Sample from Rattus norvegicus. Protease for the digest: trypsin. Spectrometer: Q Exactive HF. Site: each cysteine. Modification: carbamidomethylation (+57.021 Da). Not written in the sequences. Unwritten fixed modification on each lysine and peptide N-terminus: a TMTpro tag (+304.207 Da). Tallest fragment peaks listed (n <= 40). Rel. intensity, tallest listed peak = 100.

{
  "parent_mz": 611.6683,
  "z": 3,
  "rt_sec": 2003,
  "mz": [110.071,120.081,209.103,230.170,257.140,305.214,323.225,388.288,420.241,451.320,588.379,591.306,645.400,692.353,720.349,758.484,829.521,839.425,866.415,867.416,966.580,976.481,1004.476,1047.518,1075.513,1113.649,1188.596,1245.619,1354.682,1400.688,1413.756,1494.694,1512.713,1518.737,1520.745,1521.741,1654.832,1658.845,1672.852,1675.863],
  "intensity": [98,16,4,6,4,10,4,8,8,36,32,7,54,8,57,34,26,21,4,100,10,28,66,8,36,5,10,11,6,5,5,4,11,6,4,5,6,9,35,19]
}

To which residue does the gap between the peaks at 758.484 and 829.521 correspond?
A difference of 71.037 is observed; it matches alanine (A), residue mass 71.037.

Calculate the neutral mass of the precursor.
By the relation M = (m/z − 1.00728) × 3, M is 1831.983 Da.

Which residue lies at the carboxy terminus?
Lysine [K].

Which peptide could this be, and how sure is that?
DNGEFHALGHK
Confidence: high, 99%

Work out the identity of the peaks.
imm. H 110.071
imm. F 120.081
internal-HA 209.103
cleaved tag 305.214
b1 420.241
y1 451.320
y2 588.379
b3 591.306
y3 645.400
a4 692.353
b4 720.349
y4 758.484
y5 829.521
a5 839.425
b5 867.416
y6 966.580
a6 976.481
b6 1004.476
a7 1047.518
b7 1075.513
y7 1113.649
b8 1188.596
b9 1245.619
y10 1413.756

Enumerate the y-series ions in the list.
y1, y2, y3, y4, y5, y6, y7 and y10.